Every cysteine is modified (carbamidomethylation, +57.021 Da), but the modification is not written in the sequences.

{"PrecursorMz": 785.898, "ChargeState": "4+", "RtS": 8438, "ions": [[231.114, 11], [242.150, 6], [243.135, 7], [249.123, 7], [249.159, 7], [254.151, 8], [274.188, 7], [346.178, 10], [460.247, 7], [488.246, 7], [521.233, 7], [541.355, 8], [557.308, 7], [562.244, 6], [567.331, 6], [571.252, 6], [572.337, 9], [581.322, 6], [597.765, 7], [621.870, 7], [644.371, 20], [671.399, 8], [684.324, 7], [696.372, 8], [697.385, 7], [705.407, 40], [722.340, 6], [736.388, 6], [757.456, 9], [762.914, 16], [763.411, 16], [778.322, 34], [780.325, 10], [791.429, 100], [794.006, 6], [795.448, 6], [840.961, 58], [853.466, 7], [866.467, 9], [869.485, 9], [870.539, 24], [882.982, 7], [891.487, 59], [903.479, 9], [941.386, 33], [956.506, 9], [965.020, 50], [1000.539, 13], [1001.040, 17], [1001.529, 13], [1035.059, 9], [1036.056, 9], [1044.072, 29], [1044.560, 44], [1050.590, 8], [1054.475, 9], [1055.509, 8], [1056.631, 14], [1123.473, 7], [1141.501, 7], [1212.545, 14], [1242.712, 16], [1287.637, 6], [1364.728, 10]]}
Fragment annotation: 541.355 = y4, 869.485 = y8, 705.407 = y12^2, 762.914 = y13^2 +D, 791.429 = y14^2 +G, 840.961 = y15^2 +V, 891.487 = y16^2 +T, 965.020 = y17^2 +F, 1000.539 = y18^2 +A, 696.372 = y19^3 +S, 778.322 = b7, 941.386 = b8 +Y, 1054.475 = b9 +L, 1141.501 = b10 +S, 571.252 = b10^2, 1212.545 = b11 +A, 795.448 = y7-17, 882.982 = y16-17^2, 956.506 = y17-17^2, 1035.059 = y19-18^2, 562.244 = b10-18^2, 597.765 = b11-18^2, 231.114 = int FT-18, 242.150 = int QL, 249.123 = int FT, 763.411 = y13^2 13C, 1001.040 = y18^2 13C
Putative IDs: {"KMQM[Oxidation]GGEYLSAFTVGDQLLWGAAEPLRR": "weak, 45%", "KM[Oxidation]QMGGEYLSAFTVGDQLLWGAAEPLRR": "weak, 40%"}
Localization is not certain.
From protein: Aspartate-semialdehyde dehydrogenase (asd, Q1LKH8)
Organism: Cupriavidus metallidurans
Precursor neutral mass: 3139.563 Da

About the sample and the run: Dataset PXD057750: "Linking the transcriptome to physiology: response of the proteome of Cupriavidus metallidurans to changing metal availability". organism=Cupriavidus metallidurans CH34. Sample details: medium: Tris-buffered mineral salt medium with sodium gluconate. The digestion used trypsin. Setup: Orbitrap Exploris 480, HCD.